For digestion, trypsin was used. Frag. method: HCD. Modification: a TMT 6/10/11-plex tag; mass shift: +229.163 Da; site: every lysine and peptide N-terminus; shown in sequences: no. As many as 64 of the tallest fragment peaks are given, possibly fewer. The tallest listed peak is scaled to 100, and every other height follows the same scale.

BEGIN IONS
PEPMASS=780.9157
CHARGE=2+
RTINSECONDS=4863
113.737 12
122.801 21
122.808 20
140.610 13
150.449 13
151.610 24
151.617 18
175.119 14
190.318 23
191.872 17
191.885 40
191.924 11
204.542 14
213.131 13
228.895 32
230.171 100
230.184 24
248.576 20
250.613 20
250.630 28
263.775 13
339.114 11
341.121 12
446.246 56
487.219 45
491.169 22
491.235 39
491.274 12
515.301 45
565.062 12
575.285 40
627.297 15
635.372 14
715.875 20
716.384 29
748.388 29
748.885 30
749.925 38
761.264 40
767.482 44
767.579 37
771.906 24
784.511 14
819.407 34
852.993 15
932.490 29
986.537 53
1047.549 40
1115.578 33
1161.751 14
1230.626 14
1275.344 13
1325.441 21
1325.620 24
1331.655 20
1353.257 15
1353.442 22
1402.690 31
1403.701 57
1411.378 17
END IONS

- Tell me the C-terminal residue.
  Arginine, written R.

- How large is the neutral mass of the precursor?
  M = (m/z − 1.00728) × 2 = 1559.817 Da.

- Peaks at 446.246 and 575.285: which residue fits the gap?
  A gap of 129.039 fits glutamate (E), residue mass 129.043.

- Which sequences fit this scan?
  {"TDEPFLGPQATR": "secure"}

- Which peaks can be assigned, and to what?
  175.119: y1
230.171: intact tag
446.246: b2
575.285: b3
771.906: precursor-H2O 2+
819.407: b5
932.490: b6
986.537: y9
1115.578: y10
1230.626: y11

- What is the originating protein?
  7,8-dihydro-8-oxoguanine triphosphatase (BWR10_12655, A0AAX0JZD6), residues 89 to 100; it is shared, with other genes numbering 1.